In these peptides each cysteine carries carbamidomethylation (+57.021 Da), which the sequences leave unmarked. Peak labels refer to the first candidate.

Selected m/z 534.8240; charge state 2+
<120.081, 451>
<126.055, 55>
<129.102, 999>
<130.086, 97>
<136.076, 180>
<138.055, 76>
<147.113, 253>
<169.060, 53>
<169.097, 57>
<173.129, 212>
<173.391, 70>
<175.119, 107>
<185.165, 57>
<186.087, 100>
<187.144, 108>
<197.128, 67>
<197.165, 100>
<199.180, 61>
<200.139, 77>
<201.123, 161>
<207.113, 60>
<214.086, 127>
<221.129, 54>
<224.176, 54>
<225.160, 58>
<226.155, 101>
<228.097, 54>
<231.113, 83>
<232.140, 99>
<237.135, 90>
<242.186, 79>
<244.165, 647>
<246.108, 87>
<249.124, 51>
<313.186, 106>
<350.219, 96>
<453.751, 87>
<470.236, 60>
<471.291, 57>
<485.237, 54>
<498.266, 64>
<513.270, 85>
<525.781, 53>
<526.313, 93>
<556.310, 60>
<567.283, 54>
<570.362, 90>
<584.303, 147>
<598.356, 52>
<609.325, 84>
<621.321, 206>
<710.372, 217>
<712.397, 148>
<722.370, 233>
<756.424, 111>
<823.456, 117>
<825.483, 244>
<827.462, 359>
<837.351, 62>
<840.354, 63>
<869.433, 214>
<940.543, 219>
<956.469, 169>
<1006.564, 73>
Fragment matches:
y_1 147.113
y_2 244.165
y_4 471.291
y_7 827.462
y_8 940.543
b_2 242.186
b_5 598.356
b_6 712.397
b_7 825.483
y_1-H2O 129.102
y_1-NH3 130.086
y_2-H2O 226.155
b_2-H2O 224.176
b_2-NH3 225.160
a_5 570.362
p-NH3^2+ 526.313
Suggested sequence: KLQDINLPK (99%)
Monoisotopic mass: 1067.6339 Da
Precursor mass error: -0.4 ppm
Matched intensity: 41%
Observed mass: 1067.633 Da

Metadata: Conditions of this sample: organism: human gut microbiota; material: fecal microbes (stool). Enzyme used for proteolysis: trypsin. Instrument and fragmentation method: Orbitrap Fusion, HCD.